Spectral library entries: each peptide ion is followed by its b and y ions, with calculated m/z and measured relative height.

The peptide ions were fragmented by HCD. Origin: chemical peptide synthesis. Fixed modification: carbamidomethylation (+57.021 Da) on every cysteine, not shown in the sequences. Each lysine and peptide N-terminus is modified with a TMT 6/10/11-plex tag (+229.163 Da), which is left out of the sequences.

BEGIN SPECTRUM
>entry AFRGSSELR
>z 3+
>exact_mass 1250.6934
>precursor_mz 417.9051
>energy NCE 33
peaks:
175.119(9) y_1,
288.203(17) y_2,
301.207(3) b_1,
302.692(4) b_3 2+,
417.246(3) y_3,
418.235(100) b_6 2+,
448.276(3) b_2,
476.254(1) y_8 2+,
482.756(27) b_7 2+,
504.278(4) y_4,
539.298(4) b_8 2+,
591.310(2) y_5,
648.331(6) y_6
END SPECTRUM

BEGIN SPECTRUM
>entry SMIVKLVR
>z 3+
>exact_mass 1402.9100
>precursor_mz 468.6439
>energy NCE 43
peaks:
175.119(100) y_1,
274.187(9) y_2,
317.202(31) b_1,
372.768(2) y_4 2+,
387.271(12) y_3,
422.303(3) y_5 2+,
448.243(65) b_2,
478.845(4) y_6 2+,
509.330(62) b_5 2+,
544.365(4) y_7 2+,
561.327(64) b_3,
565.872(7) b_6 2+,
615.406(7) b_7 2+,
660.395(31) b_4,
744.529(5) y_4,
843.598(6) y_5,
956.682(4) y_6,
1017.653(8) b_5
END SPECTRUM

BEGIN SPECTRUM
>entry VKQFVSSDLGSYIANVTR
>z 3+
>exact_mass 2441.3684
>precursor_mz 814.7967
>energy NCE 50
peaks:
175.119(100) y_1,
276.167(18) y_2,
329.239(70) b_1,
343.752(37) b_2 2+,
375.235(8) y_3,
407.781(70) b_3 2+,
481.315(53) b_4 2+,
489.278(13) y_4,
530.850(28) b_5 2+,
560.315(22) y_5,
574.366(15) b_6 2+,
617.882(7) b_7 2+,
673.399(14) y_6,
675.395(90) b_8 2+,
686.497(16) b_2,
731.937(7) b_9 2+,
760.448(12) b_10 2+,
803.964(2) b_11 2+,
814.555(18) b_3,
836.462(9) y_7,
923.495(7) y_8,
961.624(9) b_4,
980.516(13) y_9,
1060.692(4) b_5,
1093.600(21) y_10,
1208.627(2) y_11,
1349.783(4) b_8,
1382.691(3) y_13
END SPECTRUM

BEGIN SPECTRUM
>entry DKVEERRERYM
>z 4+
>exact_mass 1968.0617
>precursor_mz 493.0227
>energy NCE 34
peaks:
150.058(10) y_1,
345.197(20) b_1,
351.731(10) b_2 2+,
377.687(10) y_5 2+,
405.908(10) b_6 3+,
455.737(80) y_6 2+,
457.942(50) b_7 3+,
465.787(100) b_4 2+,
520.259(40) y_7 2+,
530.308(70) b_5 2+,
542.298(20) y_10 3+,
552.990(10) b_9 3+,
608.359(20) b_6 2+
END SPECTRUM

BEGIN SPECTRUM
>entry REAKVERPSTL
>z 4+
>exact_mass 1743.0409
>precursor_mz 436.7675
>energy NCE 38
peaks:
132.102(85) y_1,
193.639(55) b_1 2+,
233.150(40) y_2,
258.161(35) b_2 2+,
293.679(10) b_3 2+,
315.208(30) b_4 3+,
348.231(45) b_5 3+,
391.245(100) b_6 3+,
417.234(20) y_4,
443.279(25) b_7 3+,
475.629(10) b_8 3+,
504.640(5) b_9 3+,
515.314(20) b_2,
521.842(5) b_5 2+,
538.323(10) b_10 3+,
573.336(20) y_5,
579.856(25) y_8 2+,
586.351(50) b_3,
615.374(35) y_9 2+,
679.896(20) y_10 2+,
702.378(25) y_6,
801.446(30) y_7
END SPECTRUM

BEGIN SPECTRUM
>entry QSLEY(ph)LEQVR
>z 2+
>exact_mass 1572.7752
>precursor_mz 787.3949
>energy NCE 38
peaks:
175.119(100) y_1,
274.187(27) y_2,
358.229(66) b_1,
402.246(42) y_3,
445.261(38) b_2,
531.289(10) y_4,
558.345(24) b_3,
687.387(52) b_4,
887.402(16) y_6,
930.417(34) b_5,
1016.445(9) y_7,
1043.501(14) b_6,
1129.529(8) y_8,
1172.544(19) b_7,
1216.561(22) y_9,
1300.602(10) b_8
END SPECTRUM

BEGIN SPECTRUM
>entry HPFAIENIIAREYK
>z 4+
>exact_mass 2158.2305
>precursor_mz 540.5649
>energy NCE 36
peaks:
184.118(4) b_1 2+,
232.645(7) b_2 2+,
306.179(36) b_3 2+,
341.697(51) b_4 2+,
367.229(100) b_1,
376.276(24) y_1,
398.239(4) b_5 2+,
412.745(2) y_4 2+,
448.264(11) y_5 2+,
462.761(7) b_6 2+,
464.282(4) b_2,
504.806(33) y_6 2+,
519.782(4) b_7 2+,
539.339(9) y_2,
561.348(18) y_7 2+,
611.350(13) b_3,
618.369(62) y_8 2+,
682.387(38) b_4,
682.890(84) y_9 2+,
739.432(40) y_10 2+,
774.951(60) y_11 2+,
795.471(4) b_5,
848.485(16) y_12 2+
END SPECTRUM

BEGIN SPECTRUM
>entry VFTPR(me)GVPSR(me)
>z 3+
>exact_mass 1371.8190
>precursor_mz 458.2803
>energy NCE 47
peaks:
187.113(3) y_3 2+,
189.135(87) y_1,
276.167(11) y_2,
329.239(100) b_1,
350.217(2) y_6 2+,
373.219(45) y_3,
398.743(7) y_7 2+,
422.766(5) b_5 2+,
449.267(2) y_8 2+,
451.276(8) b_6 2+,
472.288(10) y_4,
476.307(73) b_2,
500.811(3) b_7 2+,
522.801(4) y_9 2+,
529.309(56) y_5,
577.355(35) b_3
END SPECTRUM